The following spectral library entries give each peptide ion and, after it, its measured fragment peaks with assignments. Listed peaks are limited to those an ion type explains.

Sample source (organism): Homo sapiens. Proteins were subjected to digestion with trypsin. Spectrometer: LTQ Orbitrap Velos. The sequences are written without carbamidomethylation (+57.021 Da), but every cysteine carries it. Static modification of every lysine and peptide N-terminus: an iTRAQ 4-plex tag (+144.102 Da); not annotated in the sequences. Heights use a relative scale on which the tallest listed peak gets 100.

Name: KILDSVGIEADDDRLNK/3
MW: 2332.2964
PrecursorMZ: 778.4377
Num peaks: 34
145.107 11 tag ion
291.215 20 y1
337.725 67 y4^2
379.755 19 b4^2
395.238 100 y5^2
405.257 13 y2
414.264 9 b5-H2O^2
417.306 17 b1
423.270 22 b5^2
452.751 62 y6^2
501.315 48 b7^2
502.395 10 a2
518.340 13 y3
530.390 19 b2
545.784 40 y8^2
610.303 12 y9^2
622.379 9 b9^2
643.474 15 b3
674.441 12 y4
695.358 27 y11^2
744.889 11 y12^2
758.501 72 b4
772.434 28 parent-H2O^3
788.406 62 y13^2
827.522 10 b5-H2O
845.534 11 b5
845.922 13 y14^2
902.462 19 y15^2
904.492 14 y6
959.006 16 y16^2
1001.623 16 b7
1090.559 9 y8
1219.603 17 y9
1389.712 15 y11
Assignment confidence: 99%

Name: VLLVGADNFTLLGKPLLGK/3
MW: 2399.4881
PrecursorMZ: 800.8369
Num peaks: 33
120.081 12 imm. F
145.107 24 tag ion
216.183 12 a1
244.178 28 b1
291.215 13 y1
330.226 5 y2-H2O
348.237 31 y2
357.263 47 b2
442.351 25 a3
461.321 21 y3
470.346 85 b3
500.842 11 y7^2
541.419 6 a4
557.384 12 y8^2
569.415 29 b4
574.404 5 y4
613.926 8 y9^2
626.437 11 b5
664.452 8 y10^2
671.458 100 y5
697.475 6 b6
737.986 5 y11^2
795.005 12 y12^2
812.502 8 b7
852.523 5 y13^2
916.549 20 y15^2
926.543 7 b8
943.654 5 y6
966.081 9 y16^2
1000.676 19 y7
1113.759 9 y8
1226.842 8 y9
1327.890 7 y10
Assignment confidence: 99%